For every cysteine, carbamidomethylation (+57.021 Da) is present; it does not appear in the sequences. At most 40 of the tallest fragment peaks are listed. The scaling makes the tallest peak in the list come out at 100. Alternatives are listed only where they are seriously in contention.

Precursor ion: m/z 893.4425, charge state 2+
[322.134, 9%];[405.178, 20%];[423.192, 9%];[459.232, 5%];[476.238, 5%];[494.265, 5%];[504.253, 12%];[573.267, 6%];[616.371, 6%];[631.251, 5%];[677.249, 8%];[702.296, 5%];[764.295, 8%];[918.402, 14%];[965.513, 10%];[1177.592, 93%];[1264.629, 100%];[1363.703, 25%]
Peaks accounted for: [(616.371, "y5"), (965.513, "y8 +AMF"), (1177.592, "y10 +PD"), (1264.629, "y11 +S"), (1363.703, "y12 +V"), (322.134, "b3 +TGY"), (423.192, "b4 +T"), (405.178, "b4-H2O"), (504.253, "b5-H2O")]
Candidate sequences: {"TGYTVSPDAMFDIQIK": "90%"}
Elemental formula: C80H124N18O26S | Monoisotopic mass: 1784.8655 Da | Precursor error: +2.8 ppm | Intensity explained: 82% | Bond coverage: 6 of 15 | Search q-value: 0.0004 | Precursor neutral mass: 1784.870 Da | Order not shown by the fragments: T1-Y3, P7-D8, A9-F11, D12-K16

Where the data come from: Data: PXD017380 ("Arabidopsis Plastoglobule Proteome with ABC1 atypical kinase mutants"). Origin (species): Arabidopsis thaliana. Enzymatic digestion was performed using trypsin. Data acquired on Q Exactive.